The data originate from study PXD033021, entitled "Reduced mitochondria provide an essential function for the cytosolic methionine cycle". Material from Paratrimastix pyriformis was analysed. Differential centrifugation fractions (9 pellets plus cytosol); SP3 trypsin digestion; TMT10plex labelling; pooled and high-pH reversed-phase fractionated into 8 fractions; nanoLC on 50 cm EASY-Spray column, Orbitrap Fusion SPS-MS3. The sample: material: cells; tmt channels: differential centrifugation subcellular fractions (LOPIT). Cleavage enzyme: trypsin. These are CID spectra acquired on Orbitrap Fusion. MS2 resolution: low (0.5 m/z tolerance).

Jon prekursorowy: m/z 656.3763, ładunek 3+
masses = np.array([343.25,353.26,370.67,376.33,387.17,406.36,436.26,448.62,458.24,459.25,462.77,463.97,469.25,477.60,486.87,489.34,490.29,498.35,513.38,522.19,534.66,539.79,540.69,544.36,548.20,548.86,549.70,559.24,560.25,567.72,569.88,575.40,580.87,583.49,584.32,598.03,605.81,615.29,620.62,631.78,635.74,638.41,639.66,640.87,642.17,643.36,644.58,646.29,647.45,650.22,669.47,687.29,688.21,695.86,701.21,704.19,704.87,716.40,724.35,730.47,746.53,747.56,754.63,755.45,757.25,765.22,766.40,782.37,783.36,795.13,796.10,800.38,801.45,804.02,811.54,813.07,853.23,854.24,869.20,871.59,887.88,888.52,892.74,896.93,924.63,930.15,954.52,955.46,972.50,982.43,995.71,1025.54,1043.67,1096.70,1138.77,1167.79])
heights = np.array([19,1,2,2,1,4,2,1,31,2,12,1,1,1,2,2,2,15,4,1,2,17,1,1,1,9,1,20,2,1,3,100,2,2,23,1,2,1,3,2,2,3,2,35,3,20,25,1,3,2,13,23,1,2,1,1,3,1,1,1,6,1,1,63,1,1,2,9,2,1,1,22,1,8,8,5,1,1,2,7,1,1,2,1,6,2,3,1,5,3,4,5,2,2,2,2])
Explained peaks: 343.25 y3, 458.24 y4, 462.77 b8++, 486.87 y9++, 489.34 b9-H2O++, 498.35 b9++, 513.38 y10-H2O++, 539.79 b10-H2O++, 548.86 b10++, 559.24 y5, 560.25 y5 13C, 569.88 y11-H2O++, 575.40 b11-H2O++, 584.32 b11++, 640.87 b12++, 643.36 b5, 687.29 y6, 688.21 y6 13C, 704.87 b13++, 746.53 b14-H2O++, 755.45 b14++, 782.37 y7-H2O, 800.38 y7, 801.45 y7 13C, 804.02 b15-H2O++, 811.54 b7, 813.07 b15++, 871.59 y8, 924.63 b8, 954.52 y9-H2O, 955.46 y9-H2O 13C, 972.50 y9, 995.71 b9, 1025.54 y10-H2O, 1043.67 y10, 1167.79 b11
Suggested sequence: (+229.16)-SLGGVPAIATALQTDPAR (0.99)
Chemical formula: C83[13C]4H148N23[15N]O27 | Calculated monoisotopic mass: 1966.1050 Da | Mass error: +1.0 ppm | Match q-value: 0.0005 | Protein: Ion-transporting P-type ATPase (PAPYR_761, A0ABQ8UUE7) | Position in protein: 35-52 | Organism: Paratrimastix pyriformis | Measured neutral mass: 1966.107 Da | Order not shown by the fragments: S1-V5, P6-A7, P16-R18